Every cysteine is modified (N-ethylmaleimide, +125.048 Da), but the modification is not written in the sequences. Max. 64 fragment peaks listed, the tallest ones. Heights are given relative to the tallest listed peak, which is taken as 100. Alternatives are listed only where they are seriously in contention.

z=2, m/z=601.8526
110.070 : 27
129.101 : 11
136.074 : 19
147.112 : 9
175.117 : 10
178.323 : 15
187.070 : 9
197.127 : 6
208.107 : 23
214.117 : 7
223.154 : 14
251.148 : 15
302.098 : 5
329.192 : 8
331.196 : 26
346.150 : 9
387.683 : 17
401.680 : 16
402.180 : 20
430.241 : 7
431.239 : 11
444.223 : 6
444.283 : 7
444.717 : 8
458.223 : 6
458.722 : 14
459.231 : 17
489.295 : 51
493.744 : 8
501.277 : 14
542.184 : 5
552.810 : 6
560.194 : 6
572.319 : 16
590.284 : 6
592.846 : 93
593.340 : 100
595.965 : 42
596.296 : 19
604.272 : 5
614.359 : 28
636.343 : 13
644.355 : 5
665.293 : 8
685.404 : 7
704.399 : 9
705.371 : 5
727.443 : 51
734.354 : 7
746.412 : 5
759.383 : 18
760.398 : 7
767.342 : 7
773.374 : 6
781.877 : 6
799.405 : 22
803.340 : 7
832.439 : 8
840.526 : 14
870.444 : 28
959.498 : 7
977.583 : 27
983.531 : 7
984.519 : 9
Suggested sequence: QPHIIIATPGR
Reliability: 0.99
Runners-up: none
Modified residues: none; Formula: C54H91N17O14; Calculated mass: 1201.6931 Da; Precursor error: -2.1 ppm; Intensity explained: 52%; Backbone bonds with an ion: 8 of 10; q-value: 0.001
Interpreted peaks:
  175.117 y1
  329.192 y3
  430.241 y4
  501.277 y5
  614.359 y6
  727.443 y7
  840.526 y8
  977.583 y9
  489.295 y9++
  208.107 b2-H2O
  346.150 b3-NH3
  459.231 b4-NH3
  572.319 b5-NH3
  685.404 b6-NH3
  592.846 precursor-H2O++
  593.340 precursor-NH3++
  223.154 HI-CO internal
  251.148 HI internal
  110.070 H immonium

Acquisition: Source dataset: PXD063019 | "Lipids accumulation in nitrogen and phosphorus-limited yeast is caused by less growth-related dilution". Organisms in this study: Yarrowia lipolytica and Rhodotorula toruloides. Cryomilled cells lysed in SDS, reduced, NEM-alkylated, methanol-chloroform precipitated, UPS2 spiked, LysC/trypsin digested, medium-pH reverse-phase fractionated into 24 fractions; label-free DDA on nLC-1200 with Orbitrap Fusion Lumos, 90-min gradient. Sample details: strain: IFO0880; material: cells; method: label-free data-dependent acquisition, Orbitrap Fusion Lumos. The peptides come from proteins digested with trypsin. Fragmentation method: HCD.